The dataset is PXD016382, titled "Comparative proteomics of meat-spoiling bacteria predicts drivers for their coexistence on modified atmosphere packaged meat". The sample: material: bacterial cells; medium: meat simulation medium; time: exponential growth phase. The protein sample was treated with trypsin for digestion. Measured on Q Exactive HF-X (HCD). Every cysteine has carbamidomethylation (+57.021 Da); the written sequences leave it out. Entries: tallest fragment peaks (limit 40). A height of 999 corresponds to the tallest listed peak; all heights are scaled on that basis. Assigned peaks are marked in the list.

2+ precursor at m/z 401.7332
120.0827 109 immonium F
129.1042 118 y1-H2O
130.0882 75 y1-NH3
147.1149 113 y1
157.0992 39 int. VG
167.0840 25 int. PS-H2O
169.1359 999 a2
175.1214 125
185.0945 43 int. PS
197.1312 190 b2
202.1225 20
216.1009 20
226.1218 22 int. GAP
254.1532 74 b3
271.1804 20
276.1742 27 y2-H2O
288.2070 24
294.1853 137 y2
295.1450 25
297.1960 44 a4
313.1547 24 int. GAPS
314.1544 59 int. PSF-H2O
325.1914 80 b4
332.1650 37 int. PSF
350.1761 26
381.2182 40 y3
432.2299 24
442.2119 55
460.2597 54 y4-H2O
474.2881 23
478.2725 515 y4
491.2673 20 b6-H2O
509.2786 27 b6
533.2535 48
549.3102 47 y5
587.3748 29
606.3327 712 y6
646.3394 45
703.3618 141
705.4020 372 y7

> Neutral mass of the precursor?
801.452 Da, which is the difference m/z − 1.00728 multiplied by 2.

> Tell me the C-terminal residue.
K, lysine.

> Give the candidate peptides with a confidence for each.
1. PVGAPSFK: 0.99

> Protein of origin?
Enolase (eno, A0A2R7ZY60, Carnobacterium divergens), residues 169 to 176; it is shared, with other genes numbering 2.

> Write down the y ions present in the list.
y1, y2, y3, y4, y5, y6 and y7.

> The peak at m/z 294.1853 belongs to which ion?
The annotation at m/z 294.1853 is y2, which stands for the last 2 residues (FK), charge 1+.

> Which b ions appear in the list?
b2, b3, b4 and b6.